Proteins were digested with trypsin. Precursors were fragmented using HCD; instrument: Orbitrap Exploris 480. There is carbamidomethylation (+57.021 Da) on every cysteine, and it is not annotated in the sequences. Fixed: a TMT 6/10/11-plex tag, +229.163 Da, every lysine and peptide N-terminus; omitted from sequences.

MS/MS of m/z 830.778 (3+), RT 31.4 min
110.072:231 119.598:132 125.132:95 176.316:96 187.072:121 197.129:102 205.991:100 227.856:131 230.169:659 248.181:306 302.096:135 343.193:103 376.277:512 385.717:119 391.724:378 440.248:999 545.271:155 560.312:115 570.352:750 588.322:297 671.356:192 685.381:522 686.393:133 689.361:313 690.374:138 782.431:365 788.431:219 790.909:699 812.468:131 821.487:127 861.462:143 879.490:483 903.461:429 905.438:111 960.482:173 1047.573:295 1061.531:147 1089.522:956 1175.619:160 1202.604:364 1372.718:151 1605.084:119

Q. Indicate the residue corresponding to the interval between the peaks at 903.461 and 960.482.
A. Observed difference: 57.021. Matching residue: glycine (G). Residue mass: 57.021.

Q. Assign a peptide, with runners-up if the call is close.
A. DSGVTVN[+0.9840]GELIGAPAPPN[+0.9840]GHK
Conf.: confident, 99%

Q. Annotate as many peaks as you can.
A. 376.277 [y1], 570.352 [y3], 685.381 [y4], 343.193 [y4^2+], 782.431 [y5], 391.724 [y5^2+], 879.490 [y6], 440.248 [y6^2+], 1047.573 [y8], 1175.619 [y10], 588.322 [b4], 689.361 [b5], 788.431 [b6], 903.461 [b7], 960.482 [b8], 1089.522 [b9], 1202.604 [b10], 1372.718 [b12], 671.356 [b5-H2O], 1061.531 [a9], 187.072 [int GE], 302.096 [int N[+0.9840]GE], 110.072 [imm(H)], 230.169 [intact tag]

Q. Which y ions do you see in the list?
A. y1, y3, y4, y5, y6, y8 and y10.

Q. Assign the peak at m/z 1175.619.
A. The signal at m/z 1175.619 is annotated y10: the last 10 residues (GAPAPPNGHK), charge 1+.

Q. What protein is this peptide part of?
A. Inter-alpha-trypsin inhibitor heavy chain H5 (ITIH5, Q86UX2), residues 715 to 735.